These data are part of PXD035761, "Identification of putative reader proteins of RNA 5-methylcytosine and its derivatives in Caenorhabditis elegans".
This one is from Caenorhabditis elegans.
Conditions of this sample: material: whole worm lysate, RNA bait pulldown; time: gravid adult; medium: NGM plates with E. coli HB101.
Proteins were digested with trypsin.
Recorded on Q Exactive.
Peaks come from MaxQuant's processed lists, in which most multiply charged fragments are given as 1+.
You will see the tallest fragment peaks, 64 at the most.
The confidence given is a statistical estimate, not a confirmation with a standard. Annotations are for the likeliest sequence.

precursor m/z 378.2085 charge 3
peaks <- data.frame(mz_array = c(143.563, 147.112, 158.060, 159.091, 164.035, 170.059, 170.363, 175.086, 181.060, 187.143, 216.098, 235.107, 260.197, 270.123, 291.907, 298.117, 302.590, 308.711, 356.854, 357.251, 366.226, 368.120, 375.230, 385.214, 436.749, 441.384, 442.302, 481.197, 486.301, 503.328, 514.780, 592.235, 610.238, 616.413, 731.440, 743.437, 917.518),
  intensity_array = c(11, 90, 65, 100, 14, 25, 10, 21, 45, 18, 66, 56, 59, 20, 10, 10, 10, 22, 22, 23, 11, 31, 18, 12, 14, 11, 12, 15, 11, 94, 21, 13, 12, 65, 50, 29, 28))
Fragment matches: y1 +K 147.112 | y2 +L 260.197 | y4 +SR 503.328 | y5 +L 616.413 | y5^2+ 308.711 | y6 +D 731.440 | y6^2+ 366.226 | y7 +W 917.518 | b2 +SQ 216.098 | y4-NH3 486.301 | y8-NH3^2+ 514.780 | immonium W 159.091
Ranking:
- SQWDLSRLK (confidence 0.99)
Theoretical neutral mass: 1131.6037 Da | Precursor error: +0.0 ppm | Intensity explained: 54% | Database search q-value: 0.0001 | Taxon: Caenorhabditis elegans | Precursor neutral mass: 1131.604 Da | Order not fixed by the main ion series: S1-Q2, S6-R7